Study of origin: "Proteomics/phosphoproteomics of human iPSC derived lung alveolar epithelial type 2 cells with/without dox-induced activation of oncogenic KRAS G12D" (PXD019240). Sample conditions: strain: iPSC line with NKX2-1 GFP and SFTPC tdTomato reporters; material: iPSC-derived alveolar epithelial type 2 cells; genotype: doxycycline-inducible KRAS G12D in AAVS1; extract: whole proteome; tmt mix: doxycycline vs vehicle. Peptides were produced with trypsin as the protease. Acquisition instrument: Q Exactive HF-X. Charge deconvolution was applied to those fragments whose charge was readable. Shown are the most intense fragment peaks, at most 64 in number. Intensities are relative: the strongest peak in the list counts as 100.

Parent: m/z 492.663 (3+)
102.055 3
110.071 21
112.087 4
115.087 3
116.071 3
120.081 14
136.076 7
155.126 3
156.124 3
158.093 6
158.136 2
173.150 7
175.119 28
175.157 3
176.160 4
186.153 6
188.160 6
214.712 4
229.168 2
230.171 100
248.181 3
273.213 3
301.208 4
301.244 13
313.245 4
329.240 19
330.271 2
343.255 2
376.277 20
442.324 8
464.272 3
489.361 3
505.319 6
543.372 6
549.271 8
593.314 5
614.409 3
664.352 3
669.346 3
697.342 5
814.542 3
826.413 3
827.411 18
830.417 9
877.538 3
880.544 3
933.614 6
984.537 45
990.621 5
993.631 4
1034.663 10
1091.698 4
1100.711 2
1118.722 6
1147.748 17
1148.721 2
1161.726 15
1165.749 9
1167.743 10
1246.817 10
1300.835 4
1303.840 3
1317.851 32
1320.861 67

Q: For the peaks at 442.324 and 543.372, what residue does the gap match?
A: Subtraction gives 101.048, which matches the residue mass of threonine (T) (101.048).

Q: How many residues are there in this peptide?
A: A total of 7 residues.

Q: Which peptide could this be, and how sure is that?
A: [+229.1629]-VLTAK[+229.1629]EK[+229.1629] (prob. 99%)

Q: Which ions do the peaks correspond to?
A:
mz,ion
230.17,cleaved tag
376.28,y1
329.24,b1
1147.75,y6
301.24,a1
1034.66,y5
442.32,b2
505.32,y2
543.37,b3
933.61,y4
102.06,E immonium
614.41,b4
1100.71,b6

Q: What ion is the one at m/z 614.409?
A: m/z 614.409 is due to b4, that is, the first 4 residues (VLTA), charge 1+.

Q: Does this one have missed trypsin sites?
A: Yes, 1: after K5.